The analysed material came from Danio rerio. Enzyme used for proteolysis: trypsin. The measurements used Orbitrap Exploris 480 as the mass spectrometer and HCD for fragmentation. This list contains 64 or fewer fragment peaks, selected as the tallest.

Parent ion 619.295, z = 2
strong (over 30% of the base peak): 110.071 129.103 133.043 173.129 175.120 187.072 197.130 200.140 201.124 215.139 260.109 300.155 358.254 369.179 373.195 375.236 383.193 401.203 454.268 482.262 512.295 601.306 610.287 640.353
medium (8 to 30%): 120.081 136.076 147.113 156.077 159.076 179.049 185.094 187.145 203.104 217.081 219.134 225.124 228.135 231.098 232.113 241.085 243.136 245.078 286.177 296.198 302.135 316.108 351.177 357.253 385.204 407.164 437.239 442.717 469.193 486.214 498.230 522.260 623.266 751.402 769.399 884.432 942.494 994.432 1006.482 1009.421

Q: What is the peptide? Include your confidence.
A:
1. [Gln->pyro-Glu]-QLEDEQHSLR (99%)

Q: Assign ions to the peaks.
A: 110.071 Imm-H | 175.120 y1 | 197.130 a2 | 225.124 b2 | 375.236 y3 | 385.204 y6²⁺ | 442.717 y7²⁺ | 469.193 b4 | 498.230 y8-H2O²⁺ | 512.295 y4 | 610.287 p-H2O²⁺ | 640.353 y5 | 769.399 y6 | 884.432 y7

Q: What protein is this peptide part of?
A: Myosin-9 isoform X1 (myh9b, A0AC58J082), residues 1336 to 1345.